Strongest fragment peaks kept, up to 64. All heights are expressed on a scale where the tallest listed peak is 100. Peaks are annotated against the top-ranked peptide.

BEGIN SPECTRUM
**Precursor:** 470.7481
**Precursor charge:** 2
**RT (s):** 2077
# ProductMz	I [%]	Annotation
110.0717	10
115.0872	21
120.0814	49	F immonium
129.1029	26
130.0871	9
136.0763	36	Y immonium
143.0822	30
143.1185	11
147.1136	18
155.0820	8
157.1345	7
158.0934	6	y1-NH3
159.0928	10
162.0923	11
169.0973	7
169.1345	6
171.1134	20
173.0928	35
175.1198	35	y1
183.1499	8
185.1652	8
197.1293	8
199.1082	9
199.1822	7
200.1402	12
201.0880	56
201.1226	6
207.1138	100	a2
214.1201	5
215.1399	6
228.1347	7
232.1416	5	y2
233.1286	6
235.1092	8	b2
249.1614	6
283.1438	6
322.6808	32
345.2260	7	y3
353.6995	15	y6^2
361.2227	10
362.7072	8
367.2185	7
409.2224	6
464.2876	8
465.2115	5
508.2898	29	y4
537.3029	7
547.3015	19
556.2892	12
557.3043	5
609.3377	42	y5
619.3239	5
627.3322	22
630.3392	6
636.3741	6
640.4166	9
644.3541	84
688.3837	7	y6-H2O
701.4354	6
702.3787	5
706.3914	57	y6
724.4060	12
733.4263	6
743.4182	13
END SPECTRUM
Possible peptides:
#1 SFPTYLGR (0.90)
#2 EALAFYAR (0.05)
Chemical formula: C44H65N11O12 | Calculated monoisotopic mass: 939.4814 Da | Precursor error: +0.2 ppm | Explained intensity: 37% | Backbone bonds with an ion: 6 of 7 | Measured neutral mass: 939.482 Da

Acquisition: Protease for the digest: trypsin. The fragments were produced by HCD.